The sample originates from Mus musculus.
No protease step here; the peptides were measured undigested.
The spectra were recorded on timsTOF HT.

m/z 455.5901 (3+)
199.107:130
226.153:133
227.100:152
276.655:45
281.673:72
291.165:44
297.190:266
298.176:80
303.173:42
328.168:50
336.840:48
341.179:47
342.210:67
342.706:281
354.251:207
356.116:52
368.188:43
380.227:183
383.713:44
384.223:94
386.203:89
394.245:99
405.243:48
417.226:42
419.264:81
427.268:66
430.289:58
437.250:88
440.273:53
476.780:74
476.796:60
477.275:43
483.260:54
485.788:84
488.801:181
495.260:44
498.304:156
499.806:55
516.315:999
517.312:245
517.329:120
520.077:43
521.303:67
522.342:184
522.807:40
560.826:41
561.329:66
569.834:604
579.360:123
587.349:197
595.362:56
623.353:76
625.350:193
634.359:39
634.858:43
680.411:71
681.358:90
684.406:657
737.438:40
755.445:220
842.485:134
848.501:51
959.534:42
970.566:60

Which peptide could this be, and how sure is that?
PEPAKSAPAPKKGS
How sure: 0.99

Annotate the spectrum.
199.107: a2
227.100: b2
291.165: y3
297.190: internal PAK
341.179: b7(2+)
342.706: y7(2+)
354.251: internal PKK
380.227: y12(3+)
384.223: internal PAKS
394.245: internal PAPK
419.264: y4
476.780: y10-H2O(2+)
477.275: y10-NH3(2+)
485.788: y10(2+)
498.304: y5-H2O
516.315: y5
521.303: y11(2+)
522.342: internal PAPKK
560.826: y12-H2O(2+)
561.329: y12-NH3(2+)
569.834: y12(2+)
579.360: internal PAPKKG
587.349: y6
625.350: y13-H2O(2+)
634.359: y13(2+)
634.858: y13(2+) isotope
681.358: b7
684.406: y7
737.438: y8-H2O
755.445: y8
842.485: y9
970.566: y10